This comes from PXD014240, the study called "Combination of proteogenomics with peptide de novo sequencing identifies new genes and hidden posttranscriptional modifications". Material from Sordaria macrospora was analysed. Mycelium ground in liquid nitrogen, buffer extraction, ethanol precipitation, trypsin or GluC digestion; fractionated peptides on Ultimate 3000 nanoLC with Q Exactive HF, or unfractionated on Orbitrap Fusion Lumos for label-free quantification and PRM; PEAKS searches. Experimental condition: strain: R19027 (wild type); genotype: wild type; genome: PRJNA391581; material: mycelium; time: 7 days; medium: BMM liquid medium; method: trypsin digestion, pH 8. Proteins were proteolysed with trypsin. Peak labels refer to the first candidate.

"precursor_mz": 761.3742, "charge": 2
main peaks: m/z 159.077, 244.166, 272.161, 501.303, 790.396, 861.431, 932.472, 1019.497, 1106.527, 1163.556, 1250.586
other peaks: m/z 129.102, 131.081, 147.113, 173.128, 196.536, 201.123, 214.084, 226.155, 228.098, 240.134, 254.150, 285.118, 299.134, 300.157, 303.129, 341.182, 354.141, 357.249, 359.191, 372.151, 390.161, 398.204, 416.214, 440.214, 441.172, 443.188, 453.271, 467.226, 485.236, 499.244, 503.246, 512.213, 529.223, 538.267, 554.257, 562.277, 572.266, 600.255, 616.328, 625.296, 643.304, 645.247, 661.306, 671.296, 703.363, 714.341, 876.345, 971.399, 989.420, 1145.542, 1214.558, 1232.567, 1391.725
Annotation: 244.166 y2, 861.431 y9, 1250.586 y14, 1163.556 y13, 790.396 y8, 1019.497 y11, 932.472 y10, 159.077 b2, 272.161 b3, 501.303 y5, 1106.527 y12, 703.363 y7, 201.123 internal LS, 359.191 b4, 131.081 a2, 226.155 y2-H2O, 341.182 b4-H2O, 643.304 b8-H2O, 485.236 b6-H2O, 357.249 y3, 616.328 y6, 503.246 b6, 147.113 y1, 398.204 b5-H2O, 1232.567 y14-H2O, 129.102 y1-H2O, 254.150 b3-H2O, 572.266 b7-H2O, 1145.542 y13-H2O, 714.341 b9-H2O, 173.128 internal LS-CO, 303.129 internal GSSA, 416.214 b5
Shortlist:
1. SALSGSSAASSDGSIPK, 99%
Modified residues: none
Molecular formula: C61H104N18O27
Precursor error: +1.3 ppm
Cleavages seen: 14 of 16
Neutral mass: 1520.734 Da
Order not shown by the fragments: S1-A2, G13-S14